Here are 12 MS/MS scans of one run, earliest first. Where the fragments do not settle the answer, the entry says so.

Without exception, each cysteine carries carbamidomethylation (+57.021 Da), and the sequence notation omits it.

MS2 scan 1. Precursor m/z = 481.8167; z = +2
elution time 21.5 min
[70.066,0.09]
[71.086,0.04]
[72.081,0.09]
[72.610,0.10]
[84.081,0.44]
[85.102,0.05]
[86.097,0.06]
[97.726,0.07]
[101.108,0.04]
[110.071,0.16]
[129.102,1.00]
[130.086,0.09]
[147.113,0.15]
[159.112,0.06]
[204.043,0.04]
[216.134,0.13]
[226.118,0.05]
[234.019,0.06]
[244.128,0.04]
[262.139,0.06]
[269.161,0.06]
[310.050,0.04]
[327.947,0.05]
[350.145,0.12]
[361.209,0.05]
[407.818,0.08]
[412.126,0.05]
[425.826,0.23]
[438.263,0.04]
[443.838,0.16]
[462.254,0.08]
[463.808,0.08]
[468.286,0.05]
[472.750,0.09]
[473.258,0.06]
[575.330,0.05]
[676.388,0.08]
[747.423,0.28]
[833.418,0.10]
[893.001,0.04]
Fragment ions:
y1 +K	147.113
y1-H2O	129.102
y1-NH3	130.086
a1	101.108
immonium P	70.066
immonium K-NH3	84.081
immonium L/I	86.097
immonium H	110.071
Peptide: KRIHAIPK
Certainty: long shot
Apparently also in the isolation window: SKATLTVDK [z=2] - b2 216.134, y2 262.139, y3 361.209, y4 462.254, y6 676.388, y7 747.423

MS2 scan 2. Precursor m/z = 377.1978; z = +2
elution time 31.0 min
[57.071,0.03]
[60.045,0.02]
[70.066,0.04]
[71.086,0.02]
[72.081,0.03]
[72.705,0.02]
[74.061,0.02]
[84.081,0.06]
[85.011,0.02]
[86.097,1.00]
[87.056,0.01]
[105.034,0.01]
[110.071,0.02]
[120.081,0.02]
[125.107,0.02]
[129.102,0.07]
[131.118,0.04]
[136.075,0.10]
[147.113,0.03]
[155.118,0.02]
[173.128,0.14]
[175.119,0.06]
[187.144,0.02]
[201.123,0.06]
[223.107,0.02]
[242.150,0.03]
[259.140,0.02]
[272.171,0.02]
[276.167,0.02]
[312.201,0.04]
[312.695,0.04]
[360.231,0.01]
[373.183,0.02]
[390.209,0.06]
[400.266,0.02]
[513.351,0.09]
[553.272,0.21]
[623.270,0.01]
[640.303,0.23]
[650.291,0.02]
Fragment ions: no ion series assigned
Peptide: none found

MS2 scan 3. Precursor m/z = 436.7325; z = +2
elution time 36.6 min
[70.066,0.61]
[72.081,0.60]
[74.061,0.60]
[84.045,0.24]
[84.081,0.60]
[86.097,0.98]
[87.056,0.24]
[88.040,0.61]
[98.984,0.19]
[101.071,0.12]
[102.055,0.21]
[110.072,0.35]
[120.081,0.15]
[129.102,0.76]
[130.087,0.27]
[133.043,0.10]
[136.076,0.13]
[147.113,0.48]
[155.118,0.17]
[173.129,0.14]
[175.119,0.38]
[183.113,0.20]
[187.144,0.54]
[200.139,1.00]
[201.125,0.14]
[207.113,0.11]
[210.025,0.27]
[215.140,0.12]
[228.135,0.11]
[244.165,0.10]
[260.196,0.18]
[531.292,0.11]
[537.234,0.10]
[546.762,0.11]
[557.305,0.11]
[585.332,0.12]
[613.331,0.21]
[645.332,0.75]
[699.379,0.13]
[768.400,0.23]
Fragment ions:
y1 +R	175.119
y4 +ENL	531.292
y5 +N	645.332
b2 +NI	228.135
a1	87.056
a2	200.139
immonium E-H2O	84.045
immonium L/I	86.097
immonium E	102.055
Peptide: NINENLR
Certainty: toss-up

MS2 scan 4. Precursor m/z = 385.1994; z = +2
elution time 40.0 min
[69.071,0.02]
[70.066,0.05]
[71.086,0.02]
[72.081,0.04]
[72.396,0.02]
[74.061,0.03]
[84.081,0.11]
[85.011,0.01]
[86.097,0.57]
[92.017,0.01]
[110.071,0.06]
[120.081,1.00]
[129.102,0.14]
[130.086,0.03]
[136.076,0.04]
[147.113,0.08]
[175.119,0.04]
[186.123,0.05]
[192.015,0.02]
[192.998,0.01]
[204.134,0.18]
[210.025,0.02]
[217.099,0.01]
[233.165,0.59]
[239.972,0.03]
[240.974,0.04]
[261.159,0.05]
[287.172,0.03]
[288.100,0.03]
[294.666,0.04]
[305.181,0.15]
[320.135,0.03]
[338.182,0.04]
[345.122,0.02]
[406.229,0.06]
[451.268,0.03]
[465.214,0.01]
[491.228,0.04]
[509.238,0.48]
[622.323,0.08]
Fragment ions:
y1 +K	147.113
y2 +G	204.134
y5 +SSM	509.238
y6 +L	622.323
b2 +FL	261.159
y1-H2O	129.102
y1-NH3	130.086
y2-H2O	186.123
y5-H2O	491.228
a2	233.165
immonium K-NH3	84.081
immonium L/I	86.097
immonium F	120.081
Peptide: FLSSMGK
Certainty: toss-up

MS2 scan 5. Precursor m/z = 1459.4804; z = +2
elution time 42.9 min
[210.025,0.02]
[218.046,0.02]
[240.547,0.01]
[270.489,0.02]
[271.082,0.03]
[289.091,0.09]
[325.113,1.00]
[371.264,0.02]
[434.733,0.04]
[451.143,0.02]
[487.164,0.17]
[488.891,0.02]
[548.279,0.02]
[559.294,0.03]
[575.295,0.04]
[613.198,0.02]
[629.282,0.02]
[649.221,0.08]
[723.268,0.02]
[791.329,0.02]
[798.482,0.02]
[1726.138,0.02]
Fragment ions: no ion series assigned
Peptide: no reliable match

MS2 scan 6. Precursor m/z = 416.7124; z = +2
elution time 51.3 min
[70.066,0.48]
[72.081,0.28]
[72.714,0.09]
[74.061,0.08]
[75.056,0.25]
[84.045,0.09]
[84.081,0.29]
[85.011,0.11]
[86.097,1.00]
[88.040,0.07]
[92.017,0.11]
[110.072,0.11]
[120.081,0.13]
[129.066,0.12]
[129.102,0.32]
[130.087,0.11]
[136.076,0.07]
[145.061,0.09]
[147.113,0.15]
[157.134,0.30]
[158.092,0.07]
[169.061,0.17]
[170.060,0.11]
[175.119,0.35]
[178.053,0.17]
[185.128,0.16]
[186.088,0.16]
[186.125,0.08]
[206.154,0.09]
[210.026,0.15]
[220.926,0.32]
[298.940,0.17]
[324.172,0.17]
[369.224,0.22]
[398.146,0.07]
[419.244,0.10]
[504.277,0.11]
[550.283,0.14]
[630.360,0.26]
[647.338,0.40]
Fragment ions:
y1 +R	175.119
y3 +LM	419.244
y4 +M	550.283
y5 +P	647.338
y5++	324.172
b2 +GQ	186.088
b2-NH3	169.061
a2	158.092
immonium P	70.066
immonium Q-NH3	84.045
immonium L/I	86.097
Peptide: GQPMLMR
Certainty: likely

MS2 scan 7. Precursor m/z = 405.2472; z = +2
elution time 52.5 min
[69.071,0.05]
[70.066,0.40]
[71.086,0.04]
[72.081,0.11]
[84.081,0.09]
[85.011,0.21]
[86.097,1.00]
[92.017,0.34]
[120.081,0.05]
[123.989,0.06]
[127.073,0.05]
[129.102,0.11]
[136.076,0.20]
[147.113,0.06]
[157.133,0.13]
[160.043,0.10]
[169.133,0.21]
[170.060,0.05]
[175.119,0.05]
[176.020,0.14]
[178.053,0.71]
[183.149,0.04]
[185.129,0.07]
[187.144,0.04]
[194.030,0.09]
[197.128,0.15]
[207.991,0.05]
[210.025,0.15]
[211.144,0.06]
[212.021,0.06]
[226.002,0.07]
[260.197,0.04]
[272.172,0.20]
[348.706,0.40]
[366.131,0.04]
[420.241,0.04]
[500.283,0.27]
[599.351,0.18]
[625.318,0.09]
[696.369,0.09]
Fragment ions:
y1 +R	175.119
y2 +P	272.172
y4 +VE	500.283
y5 +V	599.351
y6++ +P	348.706
b2 +IP	211.144
a2	183.149
PV-CO internal	169.133
PV internal	197.128
immonium P	70.066
immonium V	72.081
immonium L/I	86.097
Peptide: IPVVEPR
Certainty: very likely
PTMs: none; Taxon: Drosophila melanogaster

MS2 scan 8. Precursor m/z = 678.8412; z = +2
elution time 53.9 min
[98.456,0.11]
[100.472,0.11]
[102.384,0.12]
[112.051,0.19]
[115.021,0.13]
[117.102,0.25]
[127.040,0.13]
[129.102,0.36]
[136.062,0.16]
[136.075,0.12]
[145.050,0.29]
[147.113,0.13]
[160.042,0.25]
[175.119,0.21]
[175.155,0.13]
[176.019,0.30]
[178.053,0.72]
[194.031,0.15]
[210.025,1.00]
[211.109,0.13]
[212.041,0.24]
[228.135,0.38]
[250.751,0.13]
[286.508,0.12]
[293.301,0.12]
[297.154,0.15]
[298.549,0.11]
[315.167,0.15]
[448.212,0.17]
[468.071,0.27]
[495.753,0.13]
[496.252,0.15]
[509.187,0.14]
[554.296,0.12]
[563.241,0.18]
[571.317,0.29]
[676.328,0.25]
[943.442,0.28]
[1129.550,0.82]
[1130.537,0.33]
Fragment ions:
y1 +R	175.119
y5	571.317
y8 +DEQ	943.442
y10 +SV	1129.550
b2 +VQ	228.135
b3 +S	315.167
y5-NH3	554.296
b2-NH3	211.109
b3-H2O	297.154
Peptide: VQSVDEQPGEIR
Certainty: very likely
PTMs: none; Taxon: Drosophila melanogaster

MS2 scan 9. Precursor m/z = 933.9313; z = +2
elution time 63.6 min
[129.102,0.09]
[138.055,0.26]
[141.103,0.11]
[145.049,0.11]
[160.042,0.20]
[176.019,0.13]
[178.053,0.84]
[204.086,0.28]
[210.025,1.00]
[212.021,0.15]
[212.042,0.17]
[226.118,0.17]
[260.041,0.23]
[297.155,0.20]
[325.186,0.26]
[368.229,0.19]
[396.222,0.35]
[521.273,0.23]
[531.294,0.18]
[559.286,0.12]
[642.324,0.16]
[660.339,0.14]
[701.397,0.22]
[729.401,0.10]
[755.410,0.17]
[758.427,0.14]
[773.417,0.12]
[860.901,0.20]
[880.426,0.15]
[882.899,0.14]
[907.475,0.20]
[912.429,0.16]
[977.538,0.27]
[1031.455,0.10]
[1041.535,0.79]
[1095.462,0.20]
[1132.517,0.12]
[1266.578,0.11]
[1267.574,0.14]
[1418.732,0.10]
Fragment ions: no ion series assigned
Peptide: unidentified

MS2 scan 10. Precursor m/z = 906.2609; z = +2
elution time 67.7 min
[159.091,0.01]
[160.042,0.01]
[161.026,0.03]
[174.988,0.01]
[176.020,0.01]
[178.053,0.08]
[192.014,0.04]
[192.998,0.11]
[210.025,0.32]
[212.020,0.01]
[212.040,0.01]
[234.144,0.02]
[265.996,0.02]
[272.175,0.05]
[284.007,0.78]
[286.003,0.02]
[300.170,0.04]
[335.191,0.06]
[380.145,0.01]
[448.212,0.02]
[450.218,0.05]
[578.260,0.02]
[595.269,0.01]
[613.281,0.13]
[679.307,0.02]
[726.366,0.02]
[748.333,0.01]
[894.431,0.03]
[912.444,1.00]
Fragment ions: no ion series assigned
Peptide: no reliable match

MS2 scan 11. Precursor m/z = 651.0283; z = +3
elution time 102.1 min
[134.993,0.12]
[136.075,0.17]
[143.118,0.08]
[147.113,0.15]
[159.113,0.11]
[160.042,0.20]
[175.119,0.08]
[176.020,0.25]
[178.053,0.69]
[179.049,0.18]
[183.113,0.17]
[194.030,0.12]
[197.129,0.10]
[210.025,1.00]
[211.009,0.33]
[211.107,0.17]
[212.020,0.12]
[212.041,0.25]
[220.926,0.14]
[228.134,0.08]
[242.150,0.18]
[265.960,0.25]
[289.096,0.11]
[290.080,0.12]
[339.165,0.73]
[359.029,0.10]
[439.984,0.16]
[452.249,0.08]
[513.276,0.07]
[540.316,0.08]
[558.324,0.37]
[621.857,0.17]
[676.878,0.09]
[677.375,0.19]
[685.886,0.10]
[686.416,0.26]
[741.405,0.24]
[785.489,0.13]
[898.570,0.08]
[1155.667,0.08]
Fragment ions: no ion series assigned
Peptide: no confident match

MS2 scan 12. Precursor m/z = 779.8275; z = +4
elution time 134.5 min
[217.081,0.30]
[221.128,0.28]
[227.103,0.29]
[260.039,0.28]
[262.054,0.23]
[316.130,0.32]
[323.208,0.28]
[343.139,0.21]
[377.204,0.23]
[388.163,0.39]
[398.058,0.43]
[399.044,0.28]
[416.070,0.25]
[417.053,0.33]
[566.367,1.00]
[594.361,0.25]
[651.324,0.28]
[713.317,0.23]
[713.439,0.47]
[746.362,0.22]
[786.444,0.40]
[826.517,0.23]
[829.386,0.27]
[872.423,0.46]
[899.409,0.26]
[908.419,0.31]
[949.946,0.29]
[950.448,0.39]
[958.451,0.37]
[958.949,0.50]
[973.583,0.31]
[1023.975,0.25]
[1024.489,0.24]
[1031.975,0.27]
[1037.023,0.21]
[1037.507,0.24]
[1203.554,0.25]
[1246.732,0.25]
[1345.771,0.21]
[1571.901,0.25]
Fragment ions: no ion series assigned
Peptide: unidentified

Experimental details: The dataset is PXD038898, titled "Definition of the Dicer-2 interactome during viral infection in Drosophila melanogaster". organism=Drosophila melanogaster. Recorded for this sample: material: whole adult flies; extract: anti-GFP immunoprecipitate. The proteins underwent trypsin digestion. Run on Q Exactive.